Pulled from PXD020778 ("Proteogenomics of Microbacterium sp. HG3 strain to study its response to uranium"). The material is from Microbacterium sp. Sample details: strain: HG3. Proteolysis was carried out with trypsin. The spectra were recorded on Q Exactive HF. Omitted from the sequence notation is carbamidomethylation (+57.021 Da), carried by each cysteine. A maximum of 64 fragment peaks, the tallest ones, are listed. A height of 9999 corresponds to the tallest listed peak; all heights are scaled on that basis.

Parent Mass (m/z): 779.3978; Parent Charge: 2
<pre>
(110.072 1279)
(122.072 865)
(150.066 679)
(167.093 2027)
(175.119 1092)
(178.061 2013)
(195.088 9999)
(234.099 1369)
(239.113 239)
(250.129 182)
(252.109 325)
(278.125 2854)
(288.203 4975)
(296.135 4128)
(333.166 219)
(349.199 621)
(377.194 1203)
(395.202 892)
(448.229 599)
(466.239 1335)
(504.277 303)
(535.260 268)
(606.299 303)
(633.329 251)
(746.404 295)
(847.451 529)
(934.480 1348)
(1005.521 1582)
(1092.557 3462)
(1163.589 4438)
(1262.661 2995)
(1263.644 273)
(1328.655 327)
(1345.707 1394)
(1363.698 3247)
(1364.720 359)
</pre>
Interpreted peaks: b2 at 195.088, y2 at 288.203, y11 at 1163.589, b3 at 296.135, y10 at 1092.557, y13 at 1363.698, y12 at 1262.661, b3-H2O at 278.125, a2 at 167.093, y9 at 1005.521, y13-H2O at 1345.707, y8 at 934.480, b5 at 466.239, Imm-H at 110.072, b4-H2O at 377.194, y1 at 175.119, b4 at 395.202, b5-H2O at 448.229, y7 at 847.451, y4 at 504.277, b7-H2O at 606.299, y6 at 746.404, b6-H2O at 535.260, internal HT at 239.113
Possible sequences:
  GHTVASASTLETDLR | very strong
Calculated mass: 1556.7794 Da; Matched intensity: 87%; Backbone bonds with an ion: 11 of 14; Measured neutral mass: 1556.781 Da; Order not shown by the fragments: G1-H2, L10-E11, T12-D13